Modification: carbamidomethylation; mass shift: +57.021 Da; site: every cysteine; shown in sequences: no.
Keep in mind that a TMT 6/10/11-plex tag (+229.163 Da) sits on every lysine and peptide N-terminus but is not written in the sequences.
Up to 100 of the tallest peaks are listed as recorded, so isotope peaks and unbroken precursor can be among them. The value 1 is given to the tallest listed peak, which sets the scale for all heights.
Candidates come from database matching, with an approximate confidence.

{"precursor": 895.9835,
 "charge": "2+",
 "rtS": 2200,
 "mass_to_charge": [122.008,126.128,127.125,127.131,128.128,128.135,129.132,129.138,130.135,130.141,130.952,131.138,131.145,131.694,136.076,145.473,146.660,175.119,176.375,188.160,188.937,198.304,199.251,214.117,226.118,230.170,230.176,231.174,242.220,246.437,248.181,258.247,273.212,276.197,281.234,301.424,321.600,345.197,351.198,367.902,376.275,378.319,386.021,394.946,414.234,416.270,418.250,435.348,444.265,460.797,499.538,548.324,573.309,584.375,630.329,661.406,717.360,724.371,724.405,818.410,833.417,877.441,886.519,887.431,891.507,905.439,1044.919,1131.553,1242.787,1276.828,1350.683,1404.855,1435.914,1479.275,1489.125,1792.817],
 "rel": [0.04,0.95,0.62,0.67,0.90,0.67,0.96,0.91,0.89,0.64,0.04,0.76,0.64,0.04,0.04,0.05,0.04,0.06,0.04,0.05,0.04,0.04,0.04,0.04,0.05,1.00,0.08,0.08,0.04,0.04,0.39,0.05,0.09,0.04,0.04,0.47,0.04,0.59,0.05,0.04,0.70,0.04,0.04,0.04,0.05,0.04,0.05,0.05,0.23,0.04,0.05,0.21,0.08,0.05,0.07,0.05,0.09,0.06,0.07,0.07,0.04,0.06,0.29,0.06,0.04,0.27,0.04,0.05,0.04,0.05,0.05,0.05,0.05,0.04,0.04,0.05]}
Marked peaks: 376.275 is y1; 548.324 is y3; 661.406 is y4; 886.519 is y6; 345.197 is b1; 444.265 is b2; 573.309 is b3; 630.329 is b4; 717.360 is b5; 818.410 is b6; 905.439 is b7; 887.431 is b7-H2O; 416.270 is a2; 877.441 is a7; 226.118 is internal PQ; 230.170 is whole tag; 126.128 is reporter; 127.125 is reporter; 127.131 is reporter; 128.128 is reporter; 128.135 is reporter; 129.132 is reporter; 129.138 is reporter; 130.135 is reporter; 130.141 is reporter; 131.138 is reporter; 131.145 is reporter; 231.174 is whole tag isotope
Interpretation: DVEGSTSPQIGDK (confidence 0.99)
Formula: C70[13C]8H129N17[15N]2O28
Monoisotopic mass: 1789.9464 Da
Share of listed intensity explained: 81%
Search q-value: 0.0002
Species: Mus musculus
Residues the ladder does not order: P8-Q9, G11-D12

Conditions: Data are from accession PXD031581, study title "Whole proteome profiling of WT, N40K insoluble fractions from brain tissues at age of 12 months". The sample material stems from Mus musculus. Experimental condition: run type: fraction series; material: hippocampus; time: 12 months of age; extract: RIPA-insoluble fraction (8 M urea, 2% SDS); tmt mix: wild type and N40K transgenic; fraction: 25. Digestion enzyme: trypsin. The peptide ions were fragmented by HCD; the mass spectrometer was Q Exactive HF.